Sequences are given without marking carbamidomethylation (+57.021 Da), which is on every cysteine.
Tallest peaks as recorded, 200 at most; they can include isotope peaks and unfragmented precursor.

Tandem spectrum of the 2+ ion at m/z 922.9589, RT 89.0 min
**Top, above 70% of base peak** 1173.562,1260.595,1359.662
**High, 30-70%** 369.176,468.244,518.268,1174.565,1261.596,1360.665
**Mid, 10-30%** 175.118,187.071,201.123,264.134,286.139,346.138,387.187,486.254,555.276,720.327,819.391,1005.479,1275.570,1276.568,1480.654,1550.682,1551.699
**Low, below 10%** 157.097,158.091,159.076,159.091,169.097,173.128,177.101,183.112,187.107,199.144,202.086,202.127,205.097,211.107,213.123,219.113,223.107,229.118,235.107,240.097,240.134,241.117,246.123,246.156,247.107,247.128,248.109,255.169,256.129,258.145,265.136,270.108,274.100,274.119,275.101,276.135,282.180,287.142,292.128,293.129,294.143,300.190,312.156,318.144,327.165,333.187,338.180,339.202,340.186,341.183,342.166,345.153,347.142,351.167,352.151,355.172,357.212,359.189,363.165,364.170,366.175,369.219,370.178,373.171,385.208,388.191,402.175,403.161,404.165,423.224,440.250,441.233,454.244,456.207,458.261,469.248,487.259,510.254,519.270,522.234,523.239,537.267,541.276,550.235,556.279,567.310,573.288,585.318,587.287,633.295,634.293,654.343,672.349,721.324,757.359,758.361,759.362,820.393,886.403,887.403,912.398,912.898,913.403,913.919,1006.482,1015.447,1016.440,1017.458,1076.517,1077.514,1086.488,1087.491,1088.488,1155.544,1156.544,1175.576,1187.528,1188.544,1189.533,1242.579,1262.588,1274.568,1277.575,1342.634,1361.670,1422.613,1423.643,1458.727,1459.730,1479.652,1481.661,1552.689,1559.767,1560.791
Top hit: GEVTVVSPAWVSDGQSAR
Confidence: very high
Competing matches: none
Modifications: none; Theoretical neutral mass: 1843.9064 Da; Precursor mass error: -1.7 ppm; Share of listed intensity explained: 69%; Backbone bonds with an ion: 15 of 17; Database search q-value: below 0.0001; Source protein: Anthranilate synthase component 1 (trpE, Q5LRI2); Protein's organism: Ruegeria pomeroyi; Order not fixed by the main ion series: G1-E2, G14-Q15
Fragment annotation: 175.12 -> y1 +R | 246.16 -> y2 +A | 333.19 -> y3 +S | 518.27 -> y5 +GQ | 633.30 -> y6 +D | 720.33 -> y7 +S | 819.39 -> y8 +V | 1005.48 -> y9 +W | 1076.52 -> y10 +A | 1173.56 -> y11 +P | 587.29 -> y11(2+) | 1260.60 -> y12 +S | 1359.66 -> y13 +V | 1458.73 -> y14 +V | 1559.77 -> y15 +T | 187.07 -> b2 +GE | 286.14 -> b3 +V | 387.19 -> b4 +T | 486.25 -> b5 +V | 585.32 -> b6 +V | 672.35 -> b7 +S | 158.09 -> y1-NH3 | 1155.54 -> y11-H2O | 1156.54 -> y11-NH3 | 1242.58 -> y12-H2O | 1342.63 -> y13-NH3 | 369.18 -> b4-H2O | 468.24 -> b5-H2O | 567.31 -> b6-H2O | 654.34 -> b7-H2O | 159.08 -> a2 | 258.15 -> a3 | 359.19 -> a4 | 458.26 -> a5 | 169.10 -> PA internal | 173.13 -> VT-CO internal | 183.11 -> VT-H2O internal | 187.11 -> VS internal | 199.14 -> VV internal | 201.12 -> VT internal | 211.11 -> EV-H2O internal | 229.12 -> EV internal | 256.13 -> SPA internal | 282.18 -> VTV-H2O internal | 300.19 -> VTV internal | 454.24 -> PAWV internal | 541.28 -> PAWVS internal | 159.09 -> imm(W) | 202.13 -> VT internal isotope | 287.14 -> b3 isotope | 370.18 -> b4-H2O isotope | 388.19 -> b4 isotope | 469.25 -> b5-H2O isotope | 487.26 -> b5 isotope | 519.27 -> y5 isotope | 634.29 -> y6 isotope | 721.32 -> y7 isotope | 820.39 -> y8 isotope | 1006.48 -> y9 isotope | 1077.51 -> y10 isotope | 1174.57 -> y11 isotope | 1175.58 -> y11 2nd isotope | 1261.60 -> y12 isotope | 1360.67 -> y13 isotope | 1361.67 -> y13 2nd isotope | 1459.73 -> y14 isotope

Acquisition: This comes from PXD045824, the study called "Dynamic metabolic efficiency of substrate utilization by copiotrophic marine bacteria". Species in the dataset: Alteromonas macleodii and Ruegeria pomeroyi DSS-3. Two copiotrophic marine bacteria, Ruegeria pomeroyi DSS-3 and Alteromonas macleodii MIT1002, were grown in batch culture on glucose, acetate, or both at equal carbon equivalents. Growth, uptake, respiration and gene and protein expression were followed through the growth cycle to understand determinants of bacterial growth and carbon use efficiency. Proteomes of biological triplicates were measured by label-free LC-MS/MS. Sample details: strain: DSS-3; material: cells; medium: acetate. Enzyme used for proteolysis: trypsin. The spectra were recorded on Orbitrap Fusion.